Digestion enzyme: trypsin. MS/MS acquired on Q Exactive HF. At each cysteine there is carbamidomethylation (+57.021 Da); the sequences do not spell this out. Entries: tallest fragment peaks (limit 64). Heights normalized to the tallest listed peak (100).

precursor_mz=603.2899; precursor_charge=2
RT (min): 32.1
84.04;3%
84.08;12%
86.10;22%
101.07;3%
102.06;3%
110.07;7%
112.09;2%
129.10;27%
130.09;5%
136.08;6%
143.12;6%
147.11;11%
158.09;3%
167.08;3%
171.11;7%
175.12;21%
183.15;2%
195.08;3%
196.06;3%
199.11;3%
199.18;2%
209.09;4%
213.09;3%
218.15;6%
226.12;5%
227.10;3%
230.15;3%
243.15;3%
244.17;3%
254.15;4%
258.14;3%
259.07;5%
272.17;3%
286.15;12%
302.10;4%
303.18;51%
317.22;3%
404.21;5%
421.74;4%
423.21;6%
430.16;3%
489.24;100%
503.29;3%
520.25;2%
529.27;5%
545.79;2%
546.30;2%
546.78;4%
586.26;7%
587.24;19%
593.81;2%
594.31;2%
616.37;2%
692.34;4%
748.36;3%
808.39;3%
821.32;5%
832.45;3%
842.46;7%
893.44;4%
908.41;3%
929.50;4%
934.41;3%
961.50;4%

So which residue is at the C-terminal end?
Lysine (K)

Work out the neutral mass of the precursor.
Computed: 1204.565 Da. Method: (m/z − 1.00728) × 2.

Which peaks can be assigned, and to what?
[(147.11, "y1"), (218.15, "y2"), (404.21, "y4"), (503.29, "y5"), (616.37, "y6"), (842.46, "y8"), (421.74, "y8++"), (929.50, "y9"), (129.10, "y1-H2O"), (130.09, "y1-NH3"), (213.09, "b2-CH4SO"), (259.07, "b2-H2O"), (102.06, "a1"), (84.04, "imm. E-H2O"), (84.08, "imm. K-NH3"), (86.10, "imm. L/I")]

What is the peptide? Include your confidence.
1) EM(+15.99)SPELVADAK | near certain, 99%

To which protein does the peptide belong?
Microtubule-associated protein futsch (A0A7M7HGD8), residues 3342 to 3352 (other genes whose proteins hold it: 1).